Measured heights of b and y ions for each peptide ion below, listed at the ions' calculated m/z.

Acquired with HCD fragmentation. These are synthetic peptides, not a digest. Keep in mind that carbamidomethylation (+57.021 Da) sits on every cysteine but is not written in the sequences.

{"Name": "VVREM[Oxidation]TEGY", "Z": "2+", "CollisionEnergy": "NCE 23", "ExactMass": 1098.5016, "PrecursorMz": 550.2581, "msms": [[182.0812, 45, "y1"], [199.1441, 13, "b2"], [239.1026, 100, "y2"], [355.2452, 8, "b3"], [366.6891, 4, "b6²⁺"], [368.1452, 8, "y3"], [431.2104, 27, "b7²⁺"], [459.7211, 30, "b8²⁺"], [469.1929, 9, "y4"], [484.2878, 4, "b4"], [616.2283, 2, "y5"], [631.3232, 18, "b5"], [732.3709, 20, "b6"], [745.2709, 3, "y6"], [861.4135, 94, "b7"], [901.3720, 25, "y7"], [918.4349, 46, "b8"], [1000.4404, 4, "y8"]]}

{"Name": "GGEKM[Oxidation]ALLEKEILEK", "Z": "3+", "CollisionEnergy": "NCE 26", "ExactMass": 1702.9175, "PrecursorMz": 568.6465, "msms": [[115.0502, 8, "b2"], [147.1128, 87, "y1"], [244.0928, 6, "b3"], [276.1554, 26, "y2"], [295.6338, 6, "b6²⁺"], [352.1758, 25, "b7²⁺"], [372.1878, 6, "b4"], [380.2342, 44, "y6²⁺"], [389.2395, 21, "y3"], [408.7178, 10, "b8²⁺"], [444.7555, 29, "y7²⁺"], [473.2391, 5, "b9²⁺"], [501.2975, 49, "y8²⁺"], [502.3235, 29, "y4"], [519.2231, 6, "b5"], [537.2866, 6, "b10²⁺"], [557.8395, 13, "y9²⁺"], [590.2603, 67, "b6"], [593.3581, 3, "y10²⁺"], [601.8079, 44, "b11²⁺"], [631.3661, 67, "y5"], [658.3500, 46, "b12²⁺"], [666.8758, 37, "y11²⁺"], [703.3444, 100, "b7"], [714.8920, 41, "b13²⁺"], [730.9233, 32, "y12²⁺"], [759.4611, 53, "y6"], [779.4133, 67, "b14²⁺"], [795.4446, 11, "y13²⁺"], [816.4284, 43, "b8"], [888.5037, 66, "y7"], [945.4710, 42, "b9"], [1001.5878, 32, "y8"]]}

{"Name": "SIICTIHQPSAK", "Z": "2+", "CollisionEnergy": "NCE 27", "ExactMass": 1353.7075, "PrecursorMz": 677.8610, "msms": [[147.1128, 7, "y1"], [201.1234, 35, "b2"], [218.1499, 5, "y2"], [314.2074, 9, "b3"], [402.2347, 26, "y4"], [474.2381, 5, "b4"], [521.2609, 32, "y9²⁺"], [530.2933, 14, "y5"], [575.2858, 5, "b5"], [577.8030, 100, "y10²⁺"], [667.3522, 23, "y6"], [780.4363, 12, "y7"], [825.4287, 12, "b7"], [881.4839, 28, "y8"], [953.4873, 16, "b8"], [1041.5146, 37, "y9"], [1154.5986, 19, "y10"]]}

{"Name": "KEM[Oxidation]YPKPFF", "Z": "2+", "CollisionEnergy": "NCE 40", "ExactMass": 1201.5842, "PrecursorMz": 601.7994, "msms": [[166.0863, 24, "y1"], [258.1448, 19, "b2"], [313.1547, 76, "y2"], [405.1802, 14, "b3"], [410.2074, 100, "y3"], [445.7257, 7, "b7²⁺"], [538.3024, 12, "y4"], [568.2436, 31, "b4"], [635.3552, 19, "y5"], [665.2963, 5, "b5"], [793.3913, 10, "b6"], [798.4185, 5, "y6"]]}

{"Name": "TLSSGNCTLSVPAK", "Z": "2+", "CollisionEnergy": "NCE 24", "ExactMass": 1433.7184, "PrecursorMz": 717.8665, "msms": [[147.1128, 6, "y1"], [215.1390, 37, "b2"], [218.1499, 3, "y2"], [302.1711, 11, "b3"], [315.2027, 100, "y3"], [389.2031, 2, "b4"], [414.2711, 10, "y4"], [446.2245, 2, "b5"], [501.3031, 13, "y5"], [523.7686, 3, "y10²⁺"], [560.2675, 2, "b6"], [567.2846, 3, "y11²⁺"], [610.8006, 42, "y12²⁺"], [614.3872, 7, "y6"], [667.3427, 5, "y13²⁺"], [715.4349, 9, "y7"], [720.2981, 3, "b7"], [875.4655, 11, "y8"], [934.4299, 3, "b9"], [989.5084, 8, "y9"], [1021.4619, 2, "b10"], [1046.5299, 19, "y10"], [1120.5303, 8, "b11"], [1133.5619, 22, "y11"], [1220.5940, 64, "y12"]]}

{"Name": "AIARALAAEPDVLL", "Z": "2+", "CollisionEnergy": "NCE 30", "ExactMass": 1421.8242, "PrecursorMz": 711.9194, "msms": [[132.1019, 8, "y1"], [185.1284, 5, "b2"], [245.1860, 30, "y2"], [256.1656, 2, "b3"], [369.7347, 2, "b8²⁺"], [412.2667, 3, "b4"], [434.2560, 8, "b9²⁺"], [482.7823, 2, "b10²⁺"], [483.3038, 3, "b5"], [540.2958, 8, "b11²⁺"], [556.3341, 14, "y5"], [589.8300, 6, "b12²⁺"], [596.3879, 13, "b6"], [667.4250, 15, "b7"], [685.3767, 2, "y6"], [738.4621, 26, "b8"], [867.5047, 100, "b9"], [1079.5844, 71, "b11"], [1167.6732, 1, "y11"], [1178.6528, 39, "b12"], [1238.7103, 1, "y12"], [1291.7368, 3, "b13"]]}